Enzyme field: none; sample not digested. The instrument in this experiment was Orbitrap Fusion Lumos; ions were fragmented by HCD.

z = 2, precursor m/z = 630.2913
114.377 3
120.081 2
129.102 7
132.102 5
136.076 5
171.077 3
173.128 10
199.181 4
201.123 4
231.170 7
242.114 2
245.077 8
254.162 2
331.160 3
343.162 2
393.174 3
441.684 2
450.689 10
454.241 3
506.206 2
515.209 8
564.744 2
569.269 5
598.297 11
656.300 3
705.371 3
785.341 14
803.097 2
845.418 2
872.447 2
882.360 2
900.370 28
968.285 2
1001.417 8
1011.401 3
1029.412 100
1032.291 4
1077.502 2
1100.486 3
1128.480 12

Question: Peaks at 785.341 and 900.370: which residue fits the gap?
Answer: The observed gap, 115.029, agrees with the residue mass of aspartate (D), 115.027.

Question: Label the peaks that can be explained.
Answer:
mz,ion
132.102,y1
231.170,y2
245.077,int(ED)
254.162,b2
393.174,b7^2+
441.684,b8-18^2+
450.689,b8^2+
454.241,b4
506.206,b9-18^2+
515.209,b9^2+
564.744,b10^2+
569.269,b5
656.300,b6
785.341,b7
882.360,b8-18
900.370,b8
1001.417,a9
1011.401,b9-18
1029.412,b9
1100.486,a10
1128.480,b10

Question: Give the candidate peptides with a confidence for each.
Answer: RPAEDSEDEVL
P(correct): 0.99
Other candidates: nothing close

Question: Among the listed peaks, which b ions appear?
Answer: b2, b4, b5, b6, b7, b8, b9 and b10.